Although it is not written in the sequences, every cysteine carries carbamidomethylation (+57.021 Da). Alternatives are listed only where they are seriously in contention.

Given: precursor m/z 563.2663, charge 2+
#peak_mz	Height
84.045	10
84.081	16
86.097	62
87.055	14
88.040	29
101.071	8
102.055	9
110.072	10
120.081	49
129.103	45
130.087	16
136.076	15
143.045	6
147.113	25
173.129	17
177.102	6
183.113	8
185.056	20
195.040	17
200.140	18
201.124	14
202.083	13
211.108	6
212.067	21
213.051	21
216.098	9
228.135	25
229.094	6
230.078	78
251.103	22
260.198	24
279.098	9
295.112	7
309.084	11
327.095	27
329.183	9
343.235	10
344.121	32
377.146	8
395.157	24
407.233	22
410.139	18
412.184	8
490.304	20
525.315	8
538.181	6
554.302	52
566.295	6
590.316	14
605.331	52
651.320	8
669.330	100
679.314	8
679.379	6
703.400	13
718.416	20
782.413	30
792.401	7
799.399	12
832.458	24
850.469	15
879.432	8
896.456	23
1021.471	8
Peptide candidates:
1) DNNIDFM[+15.9949]LK - 99%
Mods: oxidation on M7 | Formula: C48H76N12O17S | Bond coverage: 7 of 8 | Order taken from the database: D1-N2
Annotated peaks: [(669.330, "y5"), (230.078, "b2"), (86.097, "imm L/I"), (554.302, "y4"), (605.331, "y5-64"), (120.081, "imm F"), (129.103, "y1-18"), (344.121, "b3"), (782.413, "y6"), (88.040, "a1"), (327.095, "b3-17"), (228.135, "internal NI"), (147.113, "y1"), (832.458, "y7-64"), (260.198, "y2"), (896.456, "y7"), (407.233, "y3"), (213.051, "b2-17"), (212.067, "b2-18"), (718.416, "y6-64"), (490.304, "y4-64"), (200.140, "internal NI-28"), (410.139, "internal DFM[+15.9949]"), (130.087, "y1-17"), (84.081, "imm K-17"), (87.055, "imm N"), (202.083, "a2"), (343.235, "y3-64"), (879.432, "y7-17"), (651.320, "y5-18"), (295.112, "internal FM[+15.9949]"), (229.094, "internal NN")]

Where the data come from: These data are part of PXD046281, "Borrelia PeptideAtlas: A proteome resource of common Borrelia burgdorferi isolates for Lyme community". The sample analysed here came from Borreliella burgdorferi. The sample: run type: fraction series; strain: B31-5A4; extract: total proteome, high pH reversed-phase fractionation; fraction: fraction 11.